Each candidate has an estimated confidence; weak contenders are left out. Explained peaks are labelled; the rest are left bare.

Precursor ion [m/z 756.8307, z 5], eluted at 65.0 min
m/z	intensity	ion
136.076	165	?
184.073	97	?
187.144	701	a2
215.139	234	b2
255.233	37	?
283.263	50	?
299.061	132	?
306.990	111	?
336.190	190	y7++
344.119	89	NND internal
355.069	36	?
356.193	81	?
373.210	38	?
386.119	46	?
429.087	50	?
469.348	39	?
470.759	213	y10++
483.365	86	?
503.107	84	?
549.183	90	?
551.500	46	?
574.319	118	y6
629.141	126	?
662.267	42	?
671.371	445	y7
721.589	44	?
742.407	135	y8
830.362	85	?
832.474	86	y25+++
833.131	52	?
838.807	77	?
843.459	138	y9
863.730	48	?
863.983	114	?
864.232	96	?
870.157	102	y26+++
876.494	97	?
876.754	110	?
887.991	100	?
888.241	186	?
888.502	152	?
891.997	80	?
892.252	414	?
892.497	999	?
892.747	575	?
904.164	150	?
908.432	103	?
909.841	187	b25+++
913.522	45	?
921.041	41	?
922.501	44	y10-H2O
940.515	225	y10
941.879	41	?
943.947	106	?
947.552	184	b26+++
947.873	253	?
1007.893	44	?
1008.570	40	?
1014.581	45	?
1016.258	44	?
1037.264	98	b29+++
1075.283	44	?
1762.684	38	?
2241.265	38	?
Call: TLNNDIM[Oxidation]LIKLSSRAVINARVSTISLPTAPPATGTK
Posterior probability: 0.90
Chemical formula: C164H287N47O52S; Theoretical neutral mass: 3779.0979 Da; Share of listed intensity explained: 36%; Protein's organism: Homo sapiens

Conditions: Organism(s): Homo sapiens. The digesting enzyme was trypsin. Method used for fragmentation: HCD.